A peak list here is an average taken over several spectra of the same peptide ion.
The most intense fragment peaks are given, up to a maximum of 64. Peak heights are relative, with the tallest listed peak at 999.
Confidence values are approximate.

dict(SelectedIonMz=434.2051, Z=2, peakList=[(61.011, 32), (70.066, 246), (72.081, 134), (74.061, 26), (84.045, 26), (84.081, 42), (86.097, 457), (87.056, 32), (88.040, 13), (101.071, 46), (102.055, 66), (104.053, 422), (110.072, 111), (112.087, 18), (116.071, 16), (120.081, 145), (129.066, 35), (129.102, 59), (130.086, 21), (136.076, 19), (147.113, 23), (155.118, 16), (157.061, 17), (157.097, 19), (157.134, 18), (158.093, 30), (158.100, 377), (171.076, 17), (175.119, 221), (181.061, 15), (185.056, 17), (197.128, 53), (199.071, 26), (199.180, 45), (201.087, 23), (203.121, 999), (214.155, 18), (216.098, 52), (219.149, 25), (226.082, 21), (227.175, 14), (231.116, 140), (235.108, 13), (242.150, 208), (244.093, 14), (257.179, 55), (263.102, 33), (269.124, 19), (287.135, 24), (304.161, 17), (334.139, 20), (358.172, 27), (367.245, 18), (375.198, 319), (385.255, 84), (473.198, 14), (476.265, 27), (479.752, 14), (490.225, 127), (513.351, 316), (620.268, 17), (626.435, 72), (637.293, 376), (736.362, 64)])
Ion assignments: {"a2": 203.121, "imm M": 104.053, "y5": 637.293, "y3": 375.198, "y1": 175.119, "imm F": 120.081, "b2": 231.116, "imm V": 72.081, "y4": 490.225, "imm E": 102.055, "y6": 736.362, "int(FD)": 263.102, "y1-17": 158.093, "y3-17": 358.172, "imm E-18": 84.045, "y2-17": 287.135, "int(AE)": 201.087, "int(FDA)": 334.139, "imm R-17": 112.087, "y2": 304.161, "y5-17": 620.268, "y4-17": 473.198, "int(FD-28)": 235.108, "imm D": 88.040}
Top candidate: MVFDAER
Assignment confidence: confident, 99%
Mods: none
Elemental formula: C37H58N10O12S
Theoretical neutral mass: 866.3956 Da
Matched intensity: 55%

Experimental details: The sample was obtained from Escherichia coli. These are HCD spectra.